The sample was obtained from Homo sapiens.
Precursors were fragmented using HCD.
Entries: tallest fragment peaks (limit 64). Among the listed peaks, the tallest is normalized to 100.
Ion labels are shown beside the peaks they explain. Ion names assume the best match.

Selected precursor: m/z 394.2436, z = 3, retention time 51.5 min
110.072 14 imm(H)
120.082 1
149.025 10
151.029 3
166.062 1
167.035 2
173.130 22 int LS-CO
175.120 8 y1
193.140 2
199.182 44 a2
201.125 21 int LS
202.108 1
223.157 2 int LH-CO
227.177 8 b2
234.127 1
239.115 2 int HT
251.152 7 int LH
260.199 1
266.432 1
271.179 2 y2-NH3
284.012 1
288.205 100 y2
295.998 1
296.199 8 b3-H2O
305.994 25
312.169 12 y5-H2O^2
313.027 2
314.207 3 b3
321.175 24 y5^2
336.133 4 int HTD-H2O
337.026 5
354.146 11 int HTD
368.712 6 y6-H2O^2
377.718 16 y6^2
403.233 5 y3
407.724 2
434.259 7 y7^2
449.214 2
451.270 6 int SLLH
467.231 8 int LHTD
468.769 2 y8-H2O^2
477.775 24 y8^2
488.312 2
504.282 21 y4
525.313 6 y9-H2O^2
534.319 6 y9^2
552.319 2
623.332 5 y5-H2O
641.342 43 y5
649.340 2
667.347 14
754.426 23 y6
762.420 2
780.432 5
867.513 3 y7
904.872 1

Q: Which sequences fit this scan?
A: LLSLLHTDIR
Reliability: 99%

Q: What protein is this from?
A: Chaperone Ric-8B (RIC8B, Q9NVN3), residues 170 to 179.

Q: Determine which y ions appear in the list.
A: y1, y2, y3, y4, y5, y6, y7, y8 and y9.

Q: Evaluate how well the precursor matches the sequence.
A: +9.7 ppm, based on a calculated m/z of 394.2398.

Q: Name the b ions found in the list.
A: b2 and b3.